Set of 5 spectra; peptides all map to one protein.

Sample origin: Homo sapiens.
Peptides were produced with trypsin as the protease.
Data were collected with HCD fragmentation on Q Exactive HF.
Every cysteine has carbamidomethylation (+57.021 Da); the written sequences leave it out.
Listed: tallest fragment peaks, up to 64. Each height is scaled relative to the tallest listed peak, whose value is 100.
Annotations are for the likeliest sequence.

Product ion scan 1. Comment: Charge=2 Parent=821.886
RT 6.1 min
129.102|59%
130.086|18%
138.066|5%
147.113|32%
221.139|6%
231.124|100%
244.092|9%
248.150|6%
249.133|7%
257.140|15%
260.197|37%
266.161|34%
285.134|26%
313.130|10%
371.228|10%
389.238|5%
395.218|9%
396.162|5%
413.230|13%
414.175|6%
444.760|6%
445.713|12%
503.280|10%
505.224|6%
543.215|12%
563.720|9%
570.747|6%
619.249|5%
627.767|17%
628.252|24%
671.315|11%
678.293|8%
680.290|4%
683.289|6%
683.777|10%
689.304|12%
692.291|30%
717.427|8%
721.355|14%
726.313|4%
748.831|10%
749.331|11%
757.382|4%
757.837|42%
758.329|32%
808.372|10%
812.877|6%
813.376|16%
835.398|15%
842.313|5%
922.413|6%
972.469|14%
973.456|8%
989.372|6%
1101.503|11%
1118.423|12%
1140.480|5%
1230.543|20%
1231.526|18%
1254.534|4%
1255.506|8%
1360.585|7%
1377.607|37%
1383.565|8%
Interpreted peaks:
y1	147.113
y2	260.197
y3	389.238
y4	503.280
y6	721.355
y7	835.398
y9	1101.503
y10	1230.543
y11	1377.607
y11++	689.304
y12++	757.837
b2	266.161
b3	413.230
b5	671.315
b6	808.372
b7	922.413
b8++	505.224
b9	1140.480
b9++	570.747
b10	1254.534
b10++	627.767
b11	1383.565
b11++	692.291
b12++	748.831
y1-H2O	129.102
y1-NH3	130.086
y3-H2O	371.228
y11-NH3	1360.585
y12-NH3++	749.331
b2-H2O	248.150
b2-NH3	249.133
b3-H2O	395.218
b10-NH3++	619.249
b11-H2O++	683.289
b11-NH3++	683.777
precursor-H2O++	812.877
precursor-NH3++	813.376
NE internal	244.092
HF-CO internal	257.140
HF internal	285.134
HFE internal	414.175
HFEE internal	543.215
Assignment: KHFEEHNSMNELK, almost certain, 99%

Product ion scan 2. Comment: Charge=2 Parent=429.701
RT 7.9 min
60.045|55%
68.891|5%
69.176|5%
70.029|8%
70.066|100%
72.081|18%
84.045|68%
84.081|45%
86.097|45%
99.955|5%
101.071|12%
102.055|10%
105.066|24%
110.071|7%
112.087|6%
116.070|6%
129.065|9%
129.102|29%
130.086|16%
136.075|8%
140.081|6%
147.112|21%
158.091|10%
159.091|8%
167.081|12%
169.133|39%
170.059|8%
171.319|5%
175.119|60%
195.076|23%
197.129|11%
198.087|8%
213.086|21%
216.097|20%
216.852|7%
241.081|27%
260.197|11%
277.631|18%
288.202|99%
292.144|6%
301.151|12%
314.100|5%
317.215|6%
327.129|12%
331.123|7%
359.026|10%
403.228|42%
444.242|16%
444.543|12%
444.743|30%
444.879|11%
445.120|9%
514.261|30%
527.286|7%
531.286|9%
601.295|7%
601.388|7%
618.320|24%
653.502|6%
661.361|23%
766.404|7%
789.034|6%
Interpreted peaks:
y1	175.119
y2	288.202
y3	403.228
y4	531.286
y5	618.320
b2	241.081
y1-NH3	158.091
y4-NH3	514.261
y5-NH3	601.295
y5-NH3++	301.151
a1	84.045
a2	213.086
SQD internal	331.123
Imm-S	60.045
Imm-L/I	86.097
Imm-Q	101.071
Imm-E	102.055
Imm-R-NH3	112.087
Assignment: (pyro)-QESQDLR, almost certain, 99%

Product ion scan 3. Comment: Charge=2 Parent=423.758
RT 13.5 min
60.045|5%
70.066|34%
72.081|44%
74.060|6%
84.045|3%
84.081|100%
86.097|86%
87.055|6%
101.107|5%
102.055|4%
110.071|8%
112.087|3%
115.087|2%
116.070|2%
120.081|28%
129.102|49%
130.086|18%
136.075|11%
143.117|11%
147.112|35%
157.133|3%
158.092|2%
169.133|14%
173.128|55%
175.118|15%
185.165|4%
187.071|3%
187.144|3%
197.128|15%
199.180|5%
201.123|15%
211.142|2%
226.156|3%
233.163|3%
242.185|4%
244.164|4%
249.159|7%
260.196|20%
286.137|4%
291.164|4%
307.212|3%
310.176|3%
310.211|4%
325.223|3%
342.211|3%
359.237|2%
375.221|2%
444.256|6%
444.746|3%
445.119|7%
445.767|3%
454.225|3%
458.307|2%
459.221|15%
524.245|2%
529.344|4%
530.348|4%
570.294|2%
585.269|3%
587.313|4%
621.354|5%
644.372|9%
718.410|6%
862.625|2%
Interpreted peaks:
y1	147.112
y2	260.196
y3	375.221
y5	621.354
y6	718.410
b2	226.156
b3	325.223
b5	587.313
y1-H2O	129.102
y1-NH3	130.086
y2-H2O	242.185
b3-H2O	307.212
b5-NH3	570.294
a1	101.107
PVFD internal	459.221
Imm-P	70.066
Imm-V	72.081
Imm-K-NH3	84.081
Imm-L/I	86.097
Imm-F	120.081
Assignment: KPVFDLK, almost certain, 99%

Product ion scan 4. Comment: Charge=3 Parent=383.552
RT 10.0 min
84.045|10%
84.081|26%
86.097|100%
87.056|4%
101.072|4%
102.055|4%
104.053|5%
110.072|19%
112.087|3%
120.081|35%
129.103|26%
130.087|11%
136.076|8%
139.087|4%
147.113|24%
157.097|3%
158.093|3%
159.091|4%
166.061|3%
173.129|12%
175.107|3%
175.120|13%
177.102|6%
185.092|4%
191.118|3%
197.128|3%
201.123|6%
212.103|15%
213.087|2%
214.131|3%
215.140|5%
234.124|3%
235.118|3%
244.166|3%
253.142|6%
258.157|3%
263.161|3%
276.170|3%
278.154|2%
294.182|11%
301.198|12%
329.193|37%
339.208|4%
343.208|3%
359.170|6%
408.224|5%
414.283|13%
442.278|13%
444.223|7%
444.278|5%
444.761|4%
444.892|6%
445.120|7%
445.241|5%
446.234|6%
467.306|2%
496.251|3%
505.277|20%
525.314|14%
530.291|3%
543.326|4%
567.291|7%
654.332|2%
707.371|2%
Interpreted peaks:
y1	147.113
y2	294.182
y3	408.224
y4	505.277
y4++	253.142
y6	707.371
b2	258.157
b3	329.193
b4	442.278
b5	543.326
y1-H2O	129.103
y1-NH3	130.087
y2-H2O	276.170
b5-H2O	525.314
b5-H2O++	263.161
a3	301.198
a4	414.283
IT-H2O internal	197.128
PN internal	212.103
IT internal	215.140
PNF internal	359.170
Imm-K-NH3	84.081
Imm-L/I	86.097
Imm-N	87.056
Imm-R-NH3	112.087
Imm-F	120.081
Assignment: RTAITTPNFK, almost certain, 99%

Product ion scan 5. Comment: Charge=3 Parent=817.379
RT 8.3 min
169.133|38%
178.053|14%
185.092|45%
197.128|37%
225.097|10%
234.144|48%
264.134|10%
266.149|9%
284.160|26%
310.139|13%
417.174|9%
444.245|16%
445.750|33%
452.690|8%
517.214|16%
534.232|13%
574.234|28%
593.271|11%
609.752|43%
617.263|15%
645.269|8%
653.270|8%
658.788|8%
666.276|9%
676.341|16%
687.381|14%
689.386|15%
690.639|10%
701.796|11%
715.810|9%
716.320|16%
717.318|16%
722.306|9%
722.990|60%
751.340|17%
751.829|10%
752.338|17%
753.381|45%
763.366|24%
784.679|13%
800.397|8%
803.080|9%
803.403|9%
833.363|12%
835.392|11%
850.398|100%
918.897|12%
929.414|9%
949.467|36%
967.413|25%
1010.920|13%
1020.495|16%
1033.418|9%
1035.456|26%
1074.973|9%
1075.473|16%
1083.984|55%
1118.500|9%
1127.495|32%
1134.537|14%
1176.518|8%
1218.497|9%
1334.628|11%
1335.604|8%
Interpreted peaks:
y2	234.144
y6	676.341
y7	763.366
y8	850.398
y9	949.467
y10	1020.495
y11	1134.537
y13	1334.628
y17++	929.414
y19++	1035.456
y20++	1083.984
y20+++	722.990
y21++	1127.495
b2	197.128
b3	284.160
b12++	658.788
b13++	715.810
y8-NH3	833.363
y20-H2O++	1074.973
y20-NH3++	1075.473
y21-H2O++	1118.500
b3-H2O	266.149
a2	169.133
PS internal	185.092
PPD internal	310.139
Assignment: VPSPPDEHQEAENAVSSGNRDSK, almost certain, 99%

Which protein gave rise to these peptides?
Nucleolar and spindle-associated protein 1 (NUSAP1, Q9BXS6).

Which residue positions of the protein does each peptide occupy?
QESQDLR (122-128), VPSPPDEHQEAENAVSSGNRDSK (133-155), RTAITTPNFK (177-186), KHFEEHNSMNELK (208-220), KPVFDLK (355-361).

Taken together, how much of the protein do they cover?
Coverage = 60/441 residues = 14%.